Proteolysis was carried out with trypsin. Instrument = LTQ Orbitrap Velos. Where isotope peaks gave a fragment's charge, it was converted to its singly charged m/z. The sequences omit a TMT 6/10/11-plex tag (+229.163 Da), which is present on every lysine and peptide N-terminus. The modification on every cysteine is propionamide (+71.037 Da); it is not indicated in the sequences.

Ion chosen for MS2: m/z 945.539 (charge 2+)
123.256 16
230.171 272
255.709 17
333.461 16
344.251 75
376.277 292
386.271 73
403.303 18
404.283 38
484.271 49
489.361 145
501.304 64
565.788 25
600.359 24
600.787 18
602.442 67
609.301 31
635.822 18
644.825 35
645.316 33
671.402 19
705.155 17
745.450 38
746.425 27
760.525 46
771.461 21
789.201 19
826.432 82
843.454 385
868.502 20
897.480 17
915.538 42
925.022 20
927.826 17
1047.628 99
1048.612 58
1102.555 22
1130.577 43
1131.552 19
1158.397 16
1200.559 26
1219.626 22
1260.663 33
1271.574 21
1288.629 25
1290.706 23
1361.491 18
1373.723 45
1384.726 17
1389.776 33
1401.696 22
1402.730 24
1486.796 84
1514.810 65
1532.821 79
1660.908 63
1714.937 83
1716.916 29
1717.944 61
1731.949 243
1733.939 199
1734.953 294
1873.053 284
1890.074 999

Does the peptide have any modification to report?
Nope.

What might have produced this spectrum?
RDVAGDASESALLK 99%

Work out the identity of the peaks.
376.28 is y1, 489.36 is y2, 602.44 is y3, 760.53 is y5, 1047.63 is y8, 1290.71 is y11, 1389.78 is y12, 386.27 is b1, 501.30 is b2, 600.36 is b3, 671.40 is b4, 843.45 is b6, 1130.58 is b9, 565.79 is b9(2+), 609.30 is b10(2+), 1288.63 is b11, 644.83 is b11(2+), 1401.70 is b12, 1514.81 is b13, 1486.80 is y13-H2O, 484.27 is b2-NH3, 826.43 is b6-NH3, 897.48 is b7-NH3, 1200.56 is b10-NH3, 600.79 is b10-NH3(2+), 635.82 is b11-H2O(2+), 1373.72 is a12, 1890.07 is parent, 230.17 is whole tag

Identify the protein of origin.
Sodium/potassium-transporting ATPase subunit alpha-3 (Atp1a3, Q6PIC6), residues 435 to 448.

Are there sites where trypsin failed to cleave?
1: after R1.

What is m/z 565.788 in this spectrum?
Peak at m/z 565.788, assigned b9(2+): the first 9 residues (RDVAGDASE), charge 2+.

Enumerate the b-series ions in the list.
b1, b2, b3, b4, b6, b9, b10, b11, b12 and b13.